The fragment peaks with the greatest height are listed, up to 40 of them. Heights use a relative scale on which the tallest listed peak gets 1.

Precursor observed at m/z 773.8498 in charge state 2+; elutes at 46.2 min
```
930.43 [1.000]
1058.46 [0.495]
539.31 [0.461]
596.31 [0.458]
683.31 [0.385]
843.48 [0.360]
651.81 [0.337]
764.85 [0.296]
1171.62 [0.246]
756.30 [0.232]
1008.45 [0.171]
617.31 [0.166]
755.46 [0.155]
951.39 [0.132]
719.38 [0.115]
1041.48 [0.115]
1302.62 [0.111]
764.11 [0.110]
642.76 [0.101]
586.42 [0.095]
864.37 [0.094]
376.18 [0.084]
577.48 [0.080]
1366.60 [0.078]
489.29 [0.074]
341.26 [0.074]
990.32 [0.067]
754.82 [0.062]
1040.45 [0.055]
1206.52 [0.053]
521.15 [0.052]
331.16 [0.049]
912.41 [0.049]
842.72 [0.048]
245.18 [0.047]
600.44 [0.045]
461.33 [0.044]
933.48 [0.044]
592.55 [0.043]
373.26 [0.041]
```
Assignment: LMMLQSC(+57.02)SGPTC(+57.02)R(+6.02) (confident)
Calculated monoisotopic mass: 1545.6867 Da
Error: -1.1 ppm
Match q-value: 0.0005
Organism: Mus musculus
Peak assignments: 245.18 b2 | 341.26 y2 | 376.18 b3 | 461.33 a4 | 489.29 b4 | 539.31 y4 | 577.48 y10-H2O++ | 586.42 y10++ | 596.31 y5 | 600.44 b5-NH3 | 617.31 b5 | 642.76 y11-H2O++ | 651.81 y11++ | 683.31 y6 | 764.85 parent-H2O++ | 843.48 y7 | 864.37 b7 | 912.41 y8-H2O | 930.43 y8 | 933.48 b8-H2O | 951.39 b8 | 990.32 b9-H2O | 1008.45 b9 | 1040.45 y9-H2O | 1041.48 y9-NH3 | 1058.46 y9 | 1171.62 y10 | 1206.52 b11 | 1302.62 y11 | 1366.60 b12

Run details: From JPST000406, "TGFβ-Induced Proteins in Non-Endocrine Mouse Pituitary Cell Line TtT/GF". Species: Mus musculus. The study asks which proteins are induced by TGFβ in the mouse pituitary cell line TtT/GF, which has folliculostellate and pericyte-like properties. SILAC was used: vehicle-treated cells in light medium were mixed with heavy-labelled cells treated with TGFβ or with the TGFβ receptor I inhibitor SB431542, in three experiments, with fractionated samples measured twice. Sample details: strain: TtT/GF; material: cultured cells; silac mix: vehicle (light) and SB431542 TGFβ receptor I inhibitor (heavy); fraction: fraction 17. The proteins had been digested by trypsin. Mass spectrometer used: LTQ Orbitrap. Fragment masses are of low resolution, good to about 0.5 m/z.